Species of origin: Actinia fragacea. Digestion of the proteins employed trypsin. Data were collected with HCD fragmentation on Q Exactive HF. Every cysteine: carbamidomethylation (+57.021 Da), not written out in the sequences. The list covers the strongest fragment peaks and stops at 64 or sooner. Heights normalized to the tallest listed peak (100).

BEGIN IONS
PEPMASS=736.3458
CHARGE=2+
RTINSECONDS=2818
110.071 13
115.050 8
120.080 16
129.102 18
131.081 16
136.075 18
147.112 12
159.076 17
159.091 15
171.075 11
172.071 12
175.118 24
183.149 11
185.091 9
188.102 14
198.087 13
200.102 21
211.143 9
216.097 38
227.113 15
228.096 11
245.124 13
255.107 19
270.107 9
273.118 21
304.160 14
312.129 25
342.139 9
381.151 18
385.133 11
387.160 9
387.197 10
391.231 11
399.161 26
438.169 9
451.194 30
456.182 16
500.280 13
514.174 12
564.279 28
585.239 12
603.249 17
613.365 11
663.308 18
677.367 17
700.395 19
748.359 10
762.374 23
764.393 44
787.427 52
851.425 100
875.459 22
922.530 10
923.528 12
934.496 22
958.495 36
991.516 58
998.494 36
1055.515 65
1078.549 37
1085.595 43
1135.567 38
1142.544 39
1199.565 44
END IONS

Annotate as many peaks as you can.
y1 +R (175.12), y2 +E (304.16), y3 +M(+15.99) (451.19), y4 +L (564.28), y5 +L (677.37), y6 +S (764.39), y7 +S (851.43), y8 +F (998.49), y9 +G (1055.52), y10 +S (1142.54), y11 +G (1199.57), b2 +GG (115.05), b3 +G (172.07), b4 +T (273.12), y3-CH4SO (387.20), y4-CH4SO (500.28), y5-CH4SO (613.37), y6-CH4SO (700.40), y7-CH4SO (787.43), y8-CH4SO (934.50), y9-CH4SO (991.52), y10-CH4SO (1078.55), y11-CH4SO (1135.57), b4-H2O (255.11), b5-H2O (312.13), b6-H2O (399.16), b7-H2O (456.18), b8-H2O (603.25), a4 (245.12), internal GT-CO (131.08), internal GT (159.08), internal GGT-H2O (198.09), internal GGT (216.10), immonium F (120.08)

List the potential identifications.
GGGTGSGFSSLLM(+15.99)ER
Reliability: 99%
Lower-ranked matches: none

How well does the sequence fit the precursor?
Error in ppm: -0.2 (calculated m/z 736.3459).